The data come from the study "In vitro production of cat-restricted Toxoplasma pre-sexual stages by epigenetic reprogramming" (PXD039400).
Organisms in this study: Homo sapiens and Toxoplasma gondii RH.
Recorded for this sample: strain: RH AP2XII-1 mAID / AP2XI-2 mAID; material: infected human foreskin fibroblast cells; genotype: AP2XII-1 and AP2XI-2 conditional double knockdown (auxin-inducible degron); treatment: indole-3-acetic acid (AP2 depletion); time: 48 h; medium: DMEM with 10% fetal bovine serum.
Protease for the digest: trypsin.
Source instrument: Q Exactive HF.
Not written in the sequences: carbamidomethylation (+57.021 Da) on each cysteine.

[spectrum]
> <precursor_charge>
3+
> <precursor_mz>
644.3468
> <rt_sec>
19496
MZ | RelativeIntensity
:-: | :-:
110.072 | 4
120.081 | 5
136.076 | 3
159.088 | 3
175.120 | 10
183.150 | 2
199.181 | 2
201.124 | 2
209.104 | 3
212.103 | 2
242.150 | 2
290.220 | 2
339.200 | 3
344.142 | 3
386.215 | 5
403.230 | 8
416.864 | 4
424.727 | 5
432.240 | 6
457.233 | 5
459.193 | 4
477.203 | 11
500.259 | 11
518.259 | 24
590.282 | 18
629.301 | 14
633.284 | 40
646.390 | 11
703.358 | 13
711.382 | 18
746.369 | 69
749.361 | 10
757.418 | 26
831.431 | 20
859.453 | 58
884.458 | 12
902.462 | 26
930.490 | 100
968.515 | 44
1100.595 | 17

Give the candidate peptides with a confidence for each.
LDTM[Oxidation]IIQAVALIDDLDR
Estimated confidence: almost certain
Alternative assignments: none found

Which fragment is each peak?
y1 175.12
y3 403.23
y4 518.26
y5 633.28
y6 746.37
y7 859.45
y8 930.49
y10 1100.60
b4 477.20
b5 590.28
b7 831.43
b8 902.46
y8-NH3 2+ 457.23
b4-H2O 459.19
b8-H2O 884.46
a2 201.12
IQ internal 242.15

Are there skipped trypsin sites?
No missed cleavages.

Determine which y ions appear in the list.
y1, y3, y4, y5, y6, y7, y8 and y10.

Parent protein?
Nucleolar protein NOP5, putative (BN1205_043760, B9QF67, Toxoplasma gondii), residues 162 to 178.

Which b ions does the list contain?
b4, b5, b7 and b8.